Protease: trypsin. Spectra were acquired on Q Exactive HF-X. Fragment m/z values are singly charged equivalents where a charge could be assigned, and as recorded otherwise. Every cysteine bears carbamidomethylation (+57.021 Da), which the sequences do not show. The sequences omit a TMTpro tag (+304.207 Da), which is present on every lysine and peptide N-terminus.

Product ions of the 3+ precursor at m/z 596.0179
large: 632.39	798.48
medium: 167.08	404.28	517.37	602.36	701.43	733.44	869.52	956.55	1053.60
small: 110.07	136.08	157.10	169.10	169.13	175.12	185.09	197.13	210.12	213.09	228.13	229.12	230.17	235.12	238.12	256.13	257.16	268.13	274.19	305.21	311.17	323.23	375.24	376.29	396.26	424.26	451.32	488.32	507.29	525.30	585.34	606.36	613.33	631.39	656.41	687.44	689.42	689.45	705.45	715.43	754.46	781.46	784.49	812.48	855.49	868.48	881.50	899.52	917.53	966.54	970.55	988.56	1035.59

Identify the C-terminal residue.
Arginine, R.

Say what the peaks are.
175.12  y1 +R
274.19  y2 +V
375.24  y3 +T
488.32  y4 +L
602.36  y5 +N
701.43  y6 +V
798.48  y7 +P
869.52  y8 +A
956.55  y9 +S
1053.60  y10 +P
404.28  b1 +V
517.37  b2 +L
632.39  b3 +D
733.44  b4 +T
917.53  b6 +PS
988.56  b7 +A
257.16  y2-NH3
585.34  y5-NH3
781.46  y7-NH3
1035.59  y10-H2O
715.43  b4-H2O
812.48  b5-H2O
899.52  b6-H2O
970.55  b7-H2O
376.29  a1
705.45  a4
157.10  internal PS-CO
167.08  internal PS-H2O
169.10  internal AP
169.13  internal PV-CO
185.09  internal PS
197.13  internal PV
228.13  internal NL
229.12  internal LD
238.12  internal PSA-H2O
256.13  internal PSA
311.17  internal PVN
424.26  internal PVNL
525.30  internal PVNLT
305.21  tag ion

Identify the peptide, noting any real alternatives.
* VLDTPSAPVNLTVR 0.99

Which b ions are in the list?
b1, b2, b3, b4, b6 and b7.

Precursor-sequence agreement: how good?
That is an error of -0.1 ppm, since the calculated m/z is 596.0180.